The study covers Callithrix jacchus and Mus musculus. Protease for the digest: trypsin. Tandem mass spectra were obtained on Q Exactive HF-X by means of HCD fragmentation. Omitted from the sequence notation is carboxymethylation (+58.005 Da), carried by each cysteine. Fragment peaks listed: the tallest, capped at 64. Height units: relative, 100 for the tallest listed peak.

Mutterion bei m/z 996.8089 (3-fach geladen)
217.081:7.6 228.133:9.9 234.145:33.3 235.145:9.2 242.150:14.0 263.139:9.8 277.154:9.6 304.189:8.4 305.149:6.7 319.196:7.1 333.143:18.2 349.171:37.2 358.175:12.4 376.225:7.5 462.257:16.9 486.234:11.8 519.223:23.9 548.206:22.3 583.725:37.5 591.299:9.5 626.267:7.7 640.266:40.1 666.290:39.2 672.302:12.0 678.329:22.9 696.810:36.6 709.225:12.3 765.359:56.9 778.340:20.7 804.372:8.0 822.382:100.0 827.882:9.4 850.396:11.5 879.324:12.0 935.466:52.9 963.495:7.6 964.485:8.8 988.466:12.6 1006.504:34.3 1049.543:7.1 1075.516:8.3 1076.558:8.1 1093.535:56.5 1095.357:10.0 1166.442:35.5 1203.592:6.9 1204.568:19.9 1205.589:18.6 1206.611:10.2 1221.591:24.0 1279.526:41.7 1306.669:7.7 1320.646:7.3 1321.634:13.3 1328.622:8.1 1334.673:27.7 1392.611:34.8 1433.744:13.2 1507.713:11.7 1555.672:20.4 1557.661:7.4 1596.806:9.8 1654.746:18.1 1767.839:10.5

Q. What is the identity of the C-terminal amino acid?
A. K = lysine.

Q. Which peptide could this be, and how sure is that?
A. {"M(+15.99)RECDGLTDALLYVIQSALGSSEIDSK": "very high"}

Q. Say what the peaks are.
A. [(822.382, "y8"), (765.359, "y7"), (1093.535, "y11"), (935.466, "y9"), (1279.526, "b11"), (640.266, "b11^2+"), (583.725, "b10^2+"), (349.171, "y3"), (696.810, "b12^2+"), (1166.442, "b10"), (1392.611, "b12"), (1006.504, "y10"), (234.145, "y2"), (1334.673, "y13"), (1221.591, "y12"), (678.329, "y6"), (548.206, "b9^2+"), (778.340, "b13^2+"), (1555.672, "b13"), (1204.568, "y12-17"), (1654.746, "b14"), (462.257, "y4"), (242.150, "internal IQ"), (1433.744, "y14"), (709.225, "b5"), (879.324, "b7"), (1767.839, "b15"), (1596.806, "y15"), (263.139, "internal YV"), (277.154, "internal LY"), (591.299, "y5"), (235.145, "internal YV-28"), (1075.516, "y11-18"), (804.372, "y8-18"), (217.081, "internal TD"), (376.225, "internal LYV"), (1203.592, "y12-18")]

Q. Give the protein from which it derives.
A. Catenin delta-2 (Ctnnd2, O35927, Mus musculus), residues 730 to 756; the same sequence is also encoded elsewhere (other genes: 1).

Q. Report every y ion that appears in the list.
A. y2, y3, y4, y5, y6, y7, y8, y9, y10, y11, y12, y13, y14 and y15.

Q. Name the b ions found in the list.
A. b5, b7, b9, b10, b11, b12, b13, b14 and b15.

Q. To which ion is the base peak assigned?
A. The peak at m/z 822.382 belongs to y8, i.e. the last 8 residues (GSSEIDSK), charge 1+.